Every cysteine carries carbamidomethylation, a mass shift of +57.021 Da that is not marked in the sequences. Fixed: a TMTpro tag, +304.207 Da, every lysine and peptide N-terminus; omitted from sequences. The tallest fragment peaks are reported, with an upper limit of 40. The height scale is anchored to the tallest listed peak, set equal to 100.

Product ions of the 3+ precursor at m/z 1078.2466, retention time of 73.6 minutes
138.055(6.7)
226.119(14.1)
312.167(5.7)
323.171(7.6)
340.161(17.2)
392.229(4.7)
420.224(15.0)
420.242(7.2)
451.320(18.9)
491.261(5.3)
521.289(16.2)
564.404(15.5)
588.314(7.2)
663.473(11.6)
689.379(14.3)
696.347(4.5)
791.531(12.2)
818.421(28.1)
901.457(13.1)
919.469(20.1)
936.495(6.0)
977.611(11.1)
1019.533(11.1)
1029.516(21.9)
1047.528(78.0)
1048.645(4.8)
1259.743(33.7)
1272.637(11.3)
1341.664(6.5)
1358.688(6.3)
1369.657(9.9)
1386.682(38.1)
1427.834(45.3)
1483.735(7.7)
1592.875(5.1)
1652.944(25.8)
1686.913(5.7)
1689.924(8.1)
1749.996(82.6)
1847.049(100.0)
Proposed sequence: DTPAETQPQNPPPQPAPNAWQVIK (0.99)
Modified residues: only the fixed ones
Calculated mass: 3231.7174 Da
Mass error: +0.2 ppm
Share of listed intensity explained: 94%
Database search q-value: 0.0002
Organism: Rattus norvegicus
Precursor neutral mass: 3231.718 Da
Ion assignments: 226.119 -> int. QP, 323.171 -> int. PPQ, 340.161 -> int. PQN, 420.224 -> int. PPPQ, 420.242 -> b1+, 451.320 -> y1+, 491.261 -> int. PPQPA, 521.289 -> b2+, 564.404 -> y2+, 588.314 -> int. PPPQPA, 663.473 -> y3+, 689.379 -> b4+, 696.347 -> int. PNAWQV, 791.531 -> y4+, 818.421 -> b5+, 901.457 -> b6-H2O+, 919.469 -> b6+, 977.611 -> y5+, 1019.533 -> a7+, 1029.516 -> b7-H2O+, 1047.528 -> b7+, 1048.645 -> y6+, 1259.743 -> y8+, 1272.637 -> b9+, 1358.688 -> a10+, 1369.657 -> b10-NH3+, 1386.682 -> b10+, 1427.834 -> y10+, 1483.735 -> b11+, 1652.944 -> y12+, 1749.996 -> y13+, 1847.049 -> y14+

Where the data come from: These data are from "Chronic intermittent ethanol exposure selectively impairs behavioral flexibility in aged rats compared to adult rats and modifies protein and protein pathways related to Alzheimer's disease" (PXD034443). Source species: Rattus norvegicus. The sample: material: hippocampus; time: aged (70 weeks old at start); tmt mix: ethanol gavage and water gavage rats; fraction: 24. Digestion enzyme: trypsin. Measured on Q Exactive HF.